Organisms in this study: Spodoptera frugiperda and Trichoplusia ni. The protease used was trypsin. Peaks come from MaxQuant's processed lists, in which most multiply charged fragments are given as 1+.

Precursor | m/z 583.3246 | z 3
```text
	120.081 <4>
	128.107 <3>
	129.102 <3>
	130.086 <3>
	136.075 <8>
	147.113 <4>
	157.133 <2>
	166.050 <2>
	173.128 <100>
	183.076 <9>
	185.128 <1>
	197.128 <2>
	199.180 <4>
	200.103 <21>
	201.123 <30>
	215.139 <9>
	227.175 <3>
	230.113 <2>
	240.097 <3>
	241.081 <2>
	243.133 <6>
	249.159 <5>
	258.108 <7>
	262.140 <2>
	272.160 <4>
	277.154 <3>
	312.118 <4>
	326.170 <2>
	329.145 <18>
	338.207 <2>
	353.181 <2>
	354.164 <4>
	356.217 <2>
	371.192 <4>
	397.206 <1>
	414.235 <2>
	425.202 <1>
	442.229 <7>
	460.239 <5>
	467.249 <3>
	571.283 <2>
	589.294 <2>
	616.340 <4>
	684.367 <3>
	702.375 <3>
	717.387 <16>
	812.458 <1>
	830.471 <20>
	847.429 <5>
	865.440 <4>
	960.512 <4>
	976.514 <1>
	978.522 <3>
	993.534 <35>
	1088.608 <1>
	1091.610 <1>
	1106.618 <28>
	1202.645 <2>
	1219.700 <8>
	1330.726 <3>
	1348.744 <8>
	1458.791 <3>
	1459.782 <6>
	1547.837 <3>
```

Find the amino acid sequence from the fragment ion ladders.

With m/z 583.3246 and charge 3+, the precursor has a neutral mass of 1746.952 Da.

The y series goes from the C-terminus, and its starting value is water plus a proton (19.018):
y1 147.113: +128.095 = K
y2 262.140: +115.027 = D
y4 460.239: +198.099 = a mass that would fit P + T
y5 616.340: +156.101 = R
y6 717.387: +101.047 = T
y7 830.471: +113.084 = L/I
y8 993.534: +163.063 = Y
y9 1106.618: +113.084 = L/I
y10 1219.700: +113.082 = L/I
y11 1348.744: +129.044 = E
y13 1547.837: +199.093 = a mass that would fit A + Q
Mass difference, last y ion to MH+: 200.12 = a mass that would fit L/I + S, or T + V

b ladder as read from the N-terminus, with a proton (1.007) as the base:
b2 201.123: +200.116 = a mass that would fit L/I + S, or T + V
b3 272.160: +71.037 = A

The complement of y 1348.744 lies 128.06 from b 272.160: Q

What the steps support is (200.116 Da)AQELLYLTR(198.099 Da)DK; they leave the rest open. L stands for leucine or isoleucine, which have the same mass.

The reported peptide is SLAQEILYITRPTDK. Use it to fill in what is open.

Gap 200.116 -> SL (200.116)
Gap 198.099 -> PT (198.100)
Peptide mass: 1746.952 Da (calculated).

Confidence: 0.99
Annotation:
173.13 a(2)
993.53 y(8)
201.12 b(2)
1106.62 y(9)
200.10 int AQ
830.47 y(7)
329.15 int AQE
717.39 y(6)
215.14 int IT
1219.70 y(10)
1348.74 y(11)
136.08 imm Y
258.11 int QE
442.23 y(4)-H2O
243.13 int EI
1459.78 y(12)-NH3
460.24 y(4)
249.16 int LY-CO
147.11 y(1)
371.19 int QEI
272.16 b(3)
616.34 y(5)
199.18 int IL-CO
1330.73 y(11)-H2O
130.09 y(1)-NH3
1547.84 y(13)
277.15 int LY
240.10 int QE-H2O
129.10 y(1)-H2O
1458.79 y(12)-H2O
227.18 int IL
356.22 int EIL
157.13 int LA-CO
262.14 y(2)
197.13 int IT-H2O
230.11 int QE-CO
353.18 int QEI-H2O
338.21 int EIL-H2O
812.46 y(7)-H2O
976.51 y(8)-NH3
1088.61 y(9)-H2O
185.13 int LA